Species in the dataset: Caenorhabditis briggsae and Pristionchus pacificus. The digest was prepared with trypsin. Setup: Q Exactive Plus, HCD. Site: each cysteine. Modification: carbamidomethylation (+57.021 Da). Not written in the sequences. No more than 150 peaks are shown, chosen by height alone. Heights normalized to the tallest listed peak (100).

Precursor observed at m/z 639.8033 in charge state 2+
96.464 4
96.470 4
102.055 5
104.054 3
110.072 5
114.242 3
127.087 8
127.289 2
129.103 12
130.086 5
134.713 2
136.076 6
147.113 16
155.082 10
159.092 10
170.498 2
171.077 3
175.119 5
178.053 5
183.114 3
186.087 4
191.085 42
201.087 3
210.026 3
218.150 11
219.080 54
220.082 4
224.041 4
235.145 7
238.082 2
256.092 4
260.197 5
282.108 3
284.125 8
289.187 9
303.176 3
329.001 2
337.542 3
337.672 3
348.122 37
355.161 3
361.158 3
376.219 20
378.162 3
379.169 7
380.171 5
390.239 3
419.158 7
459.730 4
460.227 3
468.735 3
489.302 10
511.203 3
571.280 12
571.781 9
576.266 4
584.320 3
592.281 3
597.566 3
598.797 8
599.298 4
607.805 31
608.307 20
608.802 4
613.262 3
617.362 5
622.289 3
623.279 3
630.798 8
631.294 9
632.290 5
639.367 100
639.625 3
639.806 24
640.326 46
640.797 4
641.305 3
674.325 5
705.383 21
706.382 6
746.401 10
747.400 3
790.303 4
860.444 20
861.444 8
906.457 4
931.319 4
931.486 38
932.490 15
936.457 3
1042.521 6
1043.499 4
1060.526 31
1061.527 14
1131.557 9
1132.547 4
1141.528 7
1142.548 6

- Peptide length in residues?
  12 residues.

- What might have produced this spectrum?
  M(ox)AEANEQLSAAK (very high)

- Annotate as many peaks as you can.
  102.055 imm. E
104.054 imm. M
129.103 y1-H2O
130.086 y1-NH3
147.113 y1
155.082 b2-CH4SO
186.087 int. AN
191.085 a2
201.087 int. AE
218.150 y2
219.080 b2
220.082 b2 isotope
284.125 b3-CH4SO
289.187 y3
348.122 b3
355.161 b4-CH4SO
376.219 y4
419.158 b4
489.302 y5
607.805 p-CH4SO++
608.307 p-CH4SO++ isotope
617.362 y6
630.798 p-H2O++
631.294 p-NH3++
639.806 p++
746.401 y7
747.400 y7 isotope
790.303 b7
860.444 y8
861.444 y8 isotope
931.486 y9
932.490 y9 isotope
1042.521 y10-H2O
1043.499 y10-NH3
1060.526 y10
1061.527 y10 isotope
1131.557 y11

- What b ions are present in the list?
  b2, b3, b4 and b7.